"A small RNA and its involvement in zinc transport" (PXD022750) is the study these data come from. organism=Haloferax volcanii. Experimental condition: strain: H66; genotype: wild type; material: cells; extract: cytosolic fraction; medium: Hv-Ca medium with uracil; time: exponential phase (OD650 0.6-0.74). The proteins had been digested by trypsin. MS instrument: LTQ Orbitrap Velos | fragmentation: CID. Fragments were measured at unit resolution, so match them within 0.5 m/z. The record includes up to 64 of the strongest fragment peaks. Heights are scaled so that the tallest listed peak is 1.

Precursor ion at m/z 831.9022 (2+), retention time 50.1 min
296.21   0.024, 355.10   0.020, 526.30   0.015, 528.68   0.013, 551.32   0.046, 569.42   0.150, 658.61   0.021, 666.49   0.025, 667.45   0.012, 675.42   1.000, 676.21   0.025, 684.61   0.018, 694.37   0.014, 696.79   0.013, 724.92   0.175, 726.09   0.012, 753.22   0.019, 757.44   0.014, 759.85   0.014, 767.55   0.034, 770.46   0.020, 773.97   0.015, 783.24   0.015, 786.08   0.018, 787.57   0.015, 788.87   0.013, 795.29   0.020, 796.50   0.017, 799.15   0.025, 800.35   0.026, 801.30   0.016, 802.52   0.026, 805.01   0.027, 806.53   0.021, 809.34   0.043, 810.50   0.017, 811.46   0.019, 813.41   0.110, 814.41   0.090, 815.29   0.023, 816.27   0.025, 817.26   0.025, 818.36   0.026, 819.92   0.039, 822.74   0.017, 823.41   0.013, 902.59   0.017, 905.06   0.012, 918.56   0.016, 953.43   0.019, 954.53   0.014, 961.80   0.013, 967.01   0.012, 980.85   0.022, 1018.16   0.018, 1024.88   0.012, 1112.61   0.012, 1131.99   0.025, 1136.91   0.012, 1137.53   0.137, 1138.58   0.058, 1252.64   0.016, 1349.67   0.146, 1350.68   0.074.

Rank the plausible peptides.
LTVPDPSGETDGAFTR
Confidence in the match: 0.99
Other contenders: none found

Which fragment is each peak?
675.42 [y13 2+] | 724.92 [y14 2+] | 569.42 [y11 2+] | 1349.67 [y13] | 1137.53 [y11] | 1350.68 [y13 M+1] | 1138.58 [y11 M+1] | 551.32 [y5] | 666.49 [y6] | 296.21 [b3-H2O] | 667.45 [y6 M+1]